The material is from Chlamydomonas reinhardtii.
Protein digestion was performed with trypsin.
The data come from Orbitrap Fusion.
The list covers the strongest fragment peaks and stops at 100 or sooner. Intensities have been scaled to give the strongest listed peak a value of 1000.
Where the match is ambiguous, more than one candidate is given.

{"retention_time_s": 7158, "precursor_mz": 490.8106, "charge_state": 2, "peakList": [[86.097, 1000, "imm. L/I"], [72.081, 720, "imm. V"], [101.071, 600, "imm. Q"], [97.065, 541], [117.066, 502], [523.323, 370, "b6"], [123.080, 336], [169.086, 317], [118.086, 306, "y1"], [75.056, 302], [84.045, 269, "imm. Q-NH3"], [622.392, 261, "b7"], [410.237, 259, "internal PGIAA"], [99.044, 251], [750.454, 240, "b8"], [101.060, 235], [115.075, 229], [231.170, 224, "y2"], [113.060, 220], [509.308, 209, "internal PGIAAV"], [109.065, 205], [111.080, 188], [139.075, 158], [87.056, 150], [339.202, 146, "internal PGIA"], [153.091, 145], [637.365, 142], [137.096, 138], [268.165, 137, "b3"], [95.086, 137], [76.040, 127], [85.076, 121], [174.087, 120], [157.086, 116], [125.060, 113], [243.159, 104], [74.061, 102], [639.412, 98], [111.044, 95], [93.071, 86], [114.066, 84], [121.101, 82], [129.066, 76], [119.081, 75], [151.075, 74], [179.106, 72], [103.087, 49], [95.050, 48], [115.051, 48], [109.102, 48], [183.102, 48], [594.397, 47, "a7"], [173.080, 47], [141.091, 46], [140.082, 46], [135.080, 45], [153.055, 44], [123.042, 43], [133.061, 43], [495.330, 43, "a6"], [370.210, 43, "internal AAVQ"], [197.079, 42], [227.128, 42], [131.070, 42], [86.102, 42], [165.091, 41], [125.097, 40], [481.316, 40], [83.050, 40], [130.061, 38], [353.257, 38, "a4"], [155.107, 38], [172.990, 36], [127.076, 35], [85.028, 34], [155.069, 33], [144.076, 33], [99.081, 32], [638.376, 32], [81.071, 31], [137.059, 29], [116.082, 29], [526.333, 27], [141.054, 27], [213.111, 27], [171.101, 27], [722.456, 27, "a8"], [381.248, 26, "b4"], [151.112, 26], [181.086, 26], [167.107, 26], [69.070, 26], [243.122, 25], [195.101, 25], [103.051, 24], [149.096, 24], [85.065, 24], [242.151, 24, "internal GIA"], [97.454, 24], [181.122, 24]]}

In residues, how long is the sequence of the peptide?
10 residues long.

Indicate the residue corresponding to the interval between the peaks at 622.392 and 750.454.
The difference is 128.062, which corresponds to glutamine (Q), residue mass 128.059.

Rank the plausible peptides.
IPGIAAVQLV 98%

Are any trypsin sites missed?
No.